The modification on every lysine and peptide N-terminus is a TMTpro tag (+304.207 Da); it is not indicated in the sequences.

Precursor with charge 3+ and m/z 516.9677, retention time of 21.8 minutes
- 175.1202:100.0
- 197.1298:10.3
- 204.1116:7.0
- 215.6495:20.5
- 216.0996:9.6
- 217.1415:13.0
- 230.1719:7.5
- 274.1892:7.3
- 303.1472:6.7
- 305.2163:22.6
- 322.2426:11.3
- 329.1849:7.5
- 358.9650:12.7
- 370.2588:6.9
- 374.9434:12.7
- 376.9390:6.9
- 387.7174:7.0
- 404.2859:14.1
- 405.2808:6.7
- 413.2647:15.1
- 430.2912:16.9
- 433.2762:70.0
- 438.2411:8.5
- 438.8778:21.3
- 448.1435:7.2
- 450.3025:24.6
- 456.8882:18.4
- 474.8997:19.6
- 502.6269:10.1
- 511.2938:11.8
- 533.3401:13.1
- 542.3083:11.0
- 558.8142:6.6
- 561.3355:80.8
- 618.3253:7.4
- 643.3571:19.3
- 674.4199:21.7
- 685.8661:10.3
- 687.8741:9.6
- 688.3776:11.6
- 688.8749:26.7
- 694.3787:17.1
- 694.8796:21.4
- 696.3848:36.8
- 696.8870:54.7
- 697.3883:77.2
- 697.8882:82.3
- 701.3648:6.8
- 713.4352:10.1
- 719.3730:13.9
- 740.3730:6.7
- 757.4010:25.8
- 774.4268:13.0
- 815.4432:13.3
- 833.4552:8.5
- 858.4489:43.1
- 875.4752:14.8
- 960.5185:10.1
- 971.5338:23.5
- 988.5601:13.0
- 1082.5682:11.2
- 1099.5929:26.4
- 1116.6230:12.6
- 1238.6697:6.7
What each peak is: 175.1202: y1; 561.3355: b2; 433.2762: b1; 858.4489: y7-NH3; 1099.5929: y9-NH3; 757.4010: y6-NH3; 971.5338: y8-NH3; 305.2163: whole tag; 674.4199: b3; 215.6495: y3²⁺; 643.3571: y5-NH3; 430.2912: y3; 413.2647: y3-NH3; 875.4752: y7; 533.3401: a2; 988.5601: y8; 774.4268: y6; 1116.6230: y9; 511.2938: p-NH3³⁺; 542.3083: y4-NH3; 216.0996: int. TN; 438.2411: y7²⁺; 329.1849: int. LTN; 387.7174: y6²⁺; 405.2808: a1; 558.8142: y9²⁺
Shortlist:
1) QQLTNTEVRR	99%
Elemental formula: C58[13C]7H114N20[15N]2O21
Calculated monoisotopic mass: 1547.8704 Da
Intensity explained: 48%
Order not fixed by the main ion series: N5-E7, V8-R9

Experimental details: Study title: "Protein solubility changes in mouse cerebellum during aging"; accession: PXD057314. The sample is from Mus musculus. The study examines how protein solubility in mouse cerebellum changes with age, profiling soluble and insoluble (insolubilome) tissue fractions. Samples were pooled in one 18-plex TMT set, and each run is one basic pH reverse phase fraction of that pooled mix. Sample details: run type: fraction series; material: cerebellum; fraction: 54. Peptides were produced with trypsin as the protease. Precursors were fragmented using HCD; instrument: Orbitrap Exploris 480.